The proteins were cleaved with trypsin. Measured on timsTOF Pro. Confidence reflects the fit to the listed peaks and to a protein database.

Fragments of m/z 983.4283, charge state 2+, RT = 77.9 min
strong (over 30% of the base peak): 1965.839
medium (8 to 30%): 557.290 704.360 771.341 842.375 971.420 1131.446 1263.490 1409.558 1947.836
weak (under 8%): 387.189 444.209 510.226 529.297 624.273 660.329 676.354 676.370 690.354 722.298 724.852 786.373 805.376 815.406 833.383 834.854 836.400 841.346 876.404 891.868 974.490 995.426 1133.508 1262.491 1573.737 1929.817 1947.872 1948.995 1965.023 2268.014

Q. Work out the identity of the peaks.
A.
mz,ion
387.189,b4
444.209,b5
510.226,y4
529.297,a6
557.290,b6
624.273,y5
704.360,b7
771.341,y6
842.375,y7
971.420,y8
995.426,b9
1131.446,y9
1262.491,y10
1409.558,y11
1965.839,precursor

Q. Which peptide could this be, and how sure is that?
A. LADSGLFMC(cam)EAFNDYGR (confidence 0.99)

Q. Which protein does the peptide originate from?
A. Vascular cell adhesion protein 1-like (LOC109047804, A0A9Q9XNE9, Cyprinus carpio), residues 360 to 376 (other genes whose proteins hold it: 5).

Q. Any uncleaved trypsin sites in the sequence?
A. No.

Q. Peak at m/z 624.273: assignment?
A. It is y5 at m/z 624.273: the last 5 residues (NDYGR), charge 1+.